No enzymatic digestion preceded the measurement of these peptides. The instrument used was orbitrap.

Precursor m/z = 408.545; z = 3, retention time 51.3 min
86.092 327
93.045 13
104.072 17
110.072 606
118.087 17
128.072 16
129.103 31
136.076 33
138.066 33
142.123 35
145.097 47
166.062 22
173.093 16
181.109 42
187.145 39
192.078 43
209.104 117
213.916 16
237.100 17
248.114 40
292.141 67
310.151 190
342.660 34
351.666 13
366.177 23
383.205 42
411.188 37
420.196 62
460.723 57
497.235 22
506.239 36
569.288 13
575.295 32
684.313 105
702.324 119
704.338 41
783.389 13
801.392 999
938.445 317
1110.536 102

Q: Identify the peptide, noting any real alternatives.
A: ITAHPERWDV
Conf.: 99%
Runners-up: none

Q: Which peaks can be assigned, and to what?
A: 110.072 is imm(H); 118.087 is y1; 145.097 is internal TA-CO; 173.093 is internal TA; 181.109 is internal AH-CO; 187.145 is a2; 209.104 is internal AH; 292.141 is internal TAH-H2O; 310.151 is internal TAH; 383.205 is internal PER; 460.723 is y7-H2O++; 569.288 is internal PERW; 575.295 is y4; 684.313 is internal PERWD; 704.338 is y5; 801.392 is y6; 938.445 is y7; 1110.536 is y9

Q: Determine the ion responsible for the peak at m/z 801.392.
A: m/z 801.392: y6, the last 6 residues (PERWDV), charge 1+.

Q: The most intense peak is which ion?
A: The identity of the m/z 801.392 peak is y6: the last 6 residues (PERWDV), charge 1+.